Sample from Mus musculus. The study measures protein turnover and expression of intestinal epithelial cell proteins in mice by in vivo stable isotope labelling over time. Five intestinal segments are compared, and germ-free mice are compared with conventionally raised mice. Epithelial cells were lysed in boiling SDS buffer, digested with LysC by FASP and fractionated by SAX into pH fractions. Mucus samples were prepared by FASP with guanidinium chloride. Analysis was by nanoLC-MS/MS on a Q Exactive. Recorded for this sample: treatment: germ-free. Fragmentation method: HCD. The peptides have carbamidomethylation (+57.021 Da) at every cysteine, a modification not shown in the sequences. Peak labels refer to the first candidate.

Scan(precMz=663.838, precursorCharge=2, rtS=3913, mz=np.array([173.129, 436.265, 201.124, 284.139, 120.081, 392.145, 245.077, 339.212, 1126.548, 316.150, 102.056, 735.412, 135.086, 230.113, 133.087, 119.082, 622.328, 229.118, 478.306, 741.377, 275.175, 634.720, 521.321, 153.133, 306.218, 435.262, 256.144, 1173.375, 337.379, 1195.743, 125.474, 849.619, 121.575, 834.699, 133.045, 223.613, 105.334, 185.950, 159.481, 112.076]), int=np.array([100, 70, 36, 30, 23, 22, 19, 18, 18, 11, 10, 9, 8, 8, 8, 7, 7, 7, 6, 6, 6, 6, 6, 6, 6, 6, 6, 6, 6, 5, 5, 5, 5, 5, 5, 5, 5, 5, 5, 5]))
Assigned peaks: y1 +K[Label:13C(6)] 153.133, y2 +W 339.212, y3 +P 436.265, y5 +AD 622.328, y6 +L 735.412, y9 +DEF 1126.548, b2 +SL 201.124, b3 +D 316.150, a2 173.129, internal LD 229.118, internal DE 245.077, internal PW-CO 256.144, internal PW 284.139, internal DEF 392.145, imm(E) 102.056, imm(F) 120.081
Candidate: SLDEFLADPWK[Label:13C(6)] - 0.99
Elemental formula: C56[13C]6H89N13O19
Theoretical neutral mass: 1325.6599 Da
Matched intensity: 74%
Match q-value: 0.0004
Order not shown by the fragments: S1-L2, E4-F5, A7-D8